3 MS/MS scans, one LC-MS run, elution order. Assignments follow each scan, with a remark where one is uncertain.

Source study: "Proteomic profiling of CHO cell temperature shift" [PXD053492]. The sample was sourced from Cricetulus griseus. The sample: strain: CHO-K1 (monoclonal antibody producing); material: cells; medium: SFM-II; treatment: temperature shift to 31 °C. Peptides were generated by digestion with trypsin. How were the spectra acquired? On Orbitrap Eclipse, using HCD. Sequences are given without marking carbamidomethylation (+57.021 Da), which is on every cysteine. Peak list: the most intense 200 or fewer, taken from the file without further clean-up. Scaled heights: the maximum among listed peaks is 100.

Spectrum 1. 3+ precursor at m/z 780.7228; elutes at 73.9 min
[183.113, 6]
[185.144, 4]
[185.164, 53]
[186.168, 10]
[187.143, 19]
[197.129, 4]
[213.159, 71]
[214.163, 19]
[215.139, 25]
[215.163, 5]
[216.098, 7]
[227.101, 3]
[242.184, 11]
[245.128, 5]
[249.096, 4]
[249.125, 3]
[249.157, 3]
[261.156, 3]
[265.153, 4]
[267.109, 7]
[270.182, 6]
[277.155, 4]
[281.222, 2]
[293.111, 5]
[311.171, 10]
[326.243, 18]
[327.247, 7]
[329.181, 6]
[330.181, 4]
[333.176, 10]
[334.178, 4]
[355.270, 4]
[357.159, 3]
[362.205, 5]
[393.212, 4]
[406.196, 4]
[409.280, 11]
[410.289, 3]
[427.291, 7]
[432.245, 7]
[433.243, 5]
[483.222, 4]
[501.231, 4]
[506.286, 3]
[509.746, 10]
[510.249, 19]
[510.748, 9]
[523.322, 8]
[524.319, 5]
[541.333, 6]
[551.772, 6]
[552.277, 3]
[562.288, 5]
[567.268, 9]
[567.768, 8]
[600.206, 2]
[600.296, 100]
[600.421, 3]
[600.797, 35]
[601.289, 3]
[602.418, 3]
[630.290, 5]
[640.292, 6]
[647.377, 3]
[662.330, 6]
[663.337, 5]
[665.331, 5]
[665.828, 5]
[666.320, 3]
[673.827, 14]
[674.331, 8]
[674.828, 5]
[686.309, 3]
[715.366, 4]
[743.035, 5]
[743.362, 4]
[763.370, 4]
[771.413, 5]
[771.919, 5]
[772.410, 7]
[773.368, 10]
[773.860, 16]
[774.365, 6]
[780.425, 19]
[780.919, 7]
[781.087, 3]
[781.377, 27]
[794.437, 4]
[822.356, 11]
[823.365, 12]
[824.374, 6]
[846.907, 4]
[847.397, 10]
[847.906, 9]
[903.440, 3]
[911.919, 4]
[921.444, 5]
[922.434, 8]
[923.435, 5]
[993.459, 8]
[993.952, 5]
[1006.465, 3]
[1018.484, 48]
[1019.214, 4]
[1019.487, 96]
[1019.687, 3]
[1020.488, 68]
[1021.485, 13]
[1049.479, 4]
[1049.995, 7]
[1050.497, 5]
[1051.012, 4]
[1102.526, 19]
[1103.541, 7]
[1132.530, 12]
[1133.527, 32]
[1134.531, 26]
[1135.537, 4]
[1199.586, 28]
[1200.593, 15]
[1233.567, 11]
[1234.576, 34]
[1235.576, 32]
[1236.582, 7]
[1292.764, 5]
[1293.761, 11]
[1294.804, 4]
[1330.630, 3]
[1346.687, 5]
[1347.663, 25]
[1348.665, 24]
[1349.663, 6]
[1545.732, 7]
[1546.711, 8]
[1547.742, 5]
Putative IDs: unidentified

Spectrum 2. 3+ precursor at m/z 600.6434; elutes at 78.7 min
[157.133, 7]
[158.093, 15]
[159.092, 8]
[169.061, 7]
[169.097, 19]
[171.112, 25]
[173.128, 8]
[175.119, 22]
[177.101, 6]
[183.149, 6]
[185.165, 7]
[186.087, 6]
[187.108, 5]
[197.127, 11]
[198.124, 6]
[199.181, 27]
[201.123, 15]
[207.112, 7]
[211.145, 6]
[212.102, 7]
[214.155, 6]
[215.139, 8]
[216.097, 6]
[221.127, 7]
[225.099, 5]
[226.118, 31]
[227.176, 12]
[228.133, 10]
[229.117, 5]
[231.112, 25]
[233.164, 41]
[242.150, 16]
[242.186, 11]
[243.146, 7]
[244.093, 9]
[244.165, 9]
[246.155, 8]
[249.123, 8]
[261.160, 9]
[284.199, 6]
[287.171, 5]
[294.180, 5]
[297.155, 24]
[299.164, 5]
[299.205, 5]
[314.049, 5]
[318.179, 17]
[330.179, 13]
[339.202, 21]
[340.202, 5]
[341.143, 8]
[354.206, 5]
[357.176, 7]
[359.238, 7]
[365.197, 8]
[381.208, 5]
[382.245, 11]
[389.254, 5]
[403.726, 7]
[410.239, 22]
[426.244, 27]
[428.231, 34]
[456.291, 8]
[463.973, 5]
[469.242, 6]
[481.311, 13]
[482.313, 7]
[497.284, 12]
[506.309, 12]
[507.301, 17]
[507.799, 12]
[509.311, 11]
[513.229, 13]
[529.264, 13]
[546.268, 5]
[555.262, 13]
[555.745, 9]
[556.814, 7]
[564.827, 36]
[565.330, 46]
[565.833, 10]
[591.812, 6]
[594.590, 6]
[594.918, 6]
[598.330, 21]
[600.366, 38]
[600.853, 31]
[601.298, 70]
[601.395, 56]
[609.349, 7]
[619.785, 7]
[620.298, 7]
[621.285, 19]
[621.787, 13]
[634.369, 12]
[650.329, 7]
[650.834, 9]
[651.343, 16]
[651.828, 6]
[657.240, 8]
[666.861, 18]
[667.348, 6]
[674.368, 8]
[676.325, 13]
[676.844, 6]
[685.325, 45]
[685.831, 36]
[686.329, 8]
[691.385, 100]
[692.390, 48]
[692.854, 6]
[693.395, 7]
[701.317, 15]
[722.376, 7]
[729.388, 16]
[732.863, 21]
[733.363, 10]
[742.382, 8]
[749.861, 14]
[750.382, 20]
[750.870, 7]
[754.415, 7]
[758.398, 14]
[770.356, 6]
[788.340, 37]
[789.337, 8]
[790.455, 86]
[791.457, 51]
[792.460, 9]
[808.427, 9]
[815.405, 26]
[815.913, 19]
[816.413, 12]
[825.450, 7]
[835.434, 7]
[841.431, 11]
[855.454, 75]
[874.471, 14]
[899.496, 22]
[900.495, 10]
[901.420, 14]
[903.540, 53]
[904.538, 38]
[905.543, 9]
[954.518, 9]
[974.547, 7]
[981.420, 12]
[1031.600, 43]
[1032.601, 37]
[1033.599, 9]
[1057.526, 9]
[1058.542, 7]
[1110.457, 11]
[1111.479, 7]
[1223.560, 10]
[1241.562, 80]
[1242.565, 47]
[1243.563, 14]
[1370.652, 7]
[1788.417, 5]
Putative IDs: {"GIFIKPGADLSTSHDEL": "confident"}
Marked peaks: b2 = 171.112; internal PGA = 226.118; internal GAD = 244.093; b3 = 318.179; internal PGAD = 341.143; internal GADL = 357.176; internal FIK = 389.254; y4 = 513.229; y12++ = 621.285; y12++ iso1 = 621.787; y13-H2O++ = 676.325; y13++ = 685.325; y13++ iso1 = 685.831; y13++ iso2 = 686.329; y14-H2O++ = 732.863; y14-H2O++ iso1 = 733.363; y7 = 788.340; y7 iso1 = 789.337; y15++ = 815.405; y15++ iso1 = 815.913; y15++ iso2 = 816.413; b9 = 899.496; b9 iso1 = 900.495; y8 = 901.420; y12-H2O = 1223.560; y12 = 1241.562; y12 iso1 = 1242.565; y12 iso2 = 1243.563

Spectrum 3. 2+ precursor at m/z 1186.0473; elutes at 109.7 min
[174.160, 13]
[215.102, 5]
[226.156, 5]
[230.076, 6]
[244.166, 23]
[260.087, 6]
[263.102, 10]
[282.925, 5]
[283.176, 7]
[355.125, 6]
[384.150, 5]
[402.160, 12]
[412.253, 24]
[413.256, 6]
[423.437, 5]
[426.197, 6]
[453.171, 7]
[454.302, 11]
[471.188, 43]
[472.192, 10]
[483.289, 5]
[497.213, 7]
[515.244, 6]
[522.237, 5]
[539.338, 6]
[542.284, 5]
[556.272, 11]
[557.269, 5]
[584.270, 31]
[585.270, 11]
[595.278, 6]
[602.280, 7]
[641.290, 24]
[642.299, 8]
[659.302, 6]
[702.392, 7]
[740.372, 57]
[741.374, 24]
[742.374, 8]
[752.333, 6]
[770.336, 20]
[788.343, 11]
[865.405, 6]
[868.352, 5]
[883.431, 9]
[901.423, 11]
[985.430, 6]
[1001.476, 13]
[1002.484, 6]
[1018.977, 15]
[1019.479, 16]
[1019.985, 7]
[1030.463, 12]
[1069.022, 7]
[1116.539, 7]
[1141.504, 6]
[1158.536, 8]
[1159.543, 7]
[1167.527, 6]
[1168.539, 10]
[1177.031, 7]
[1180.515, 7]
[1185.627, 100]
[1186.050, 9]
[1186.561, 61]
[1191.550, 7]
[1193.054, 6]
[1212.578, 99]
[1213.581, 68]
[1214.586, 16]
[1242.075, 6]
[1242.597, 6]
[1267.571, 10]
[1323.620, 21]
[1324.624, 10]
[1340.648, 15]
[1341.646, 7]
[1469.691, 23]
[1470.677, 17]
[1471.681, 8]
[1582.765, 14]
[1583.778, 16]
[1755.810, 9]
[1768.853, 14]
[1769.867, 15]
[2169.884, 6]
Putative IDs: {"EPFDLGELEQPNGGFPCAPAPK as its M+1 isotope": "confident"}
Marked peaks: y2-H2O = 226.156; y2 = 244.166; internal FD = 263.102; y4 = 412.253; y4 iso1 = 413.256; b4-H2O = 471.188; b4-H2O iso1 = 472.192; y5 = 483.289; internal PCAPA = 497.213; b5-H2O = 584.270; b5-H2O iso1 = 585.270; b5 = 602.280; b6-H2O = 641.290; b6-H2O iso1 = 642.299; b6 = 659.302; y7 = 740.372; y7 iso1 = 741.374; y7 iso2 = 742.374; b7-H2O = 770.336; b7 = 788.343; b8-H2O = 883.431; b8 = 901.423; y10 = 1001.476; y10 iso1 = 1002.484; b9 = 1030.463; b10-NH3 = 1141.504; b10 = 1158.536; b10 iso1 = 1159.543; parent-NH3++ = 1177.031; y12 = 1212.578; y12 iso1 = 1213.581; y12 iso2 = 1214.586; y13-NH3 = 1323.620; y13-NH3 iso1 = 1324.624; y13 = 1340.648; y13 iso1 = 1341.646; y14 = 1469.691; y15 = 1582.765; y15 iso1 = 1583.778; y17 = 1768.853; y17 iso1 = 1769.867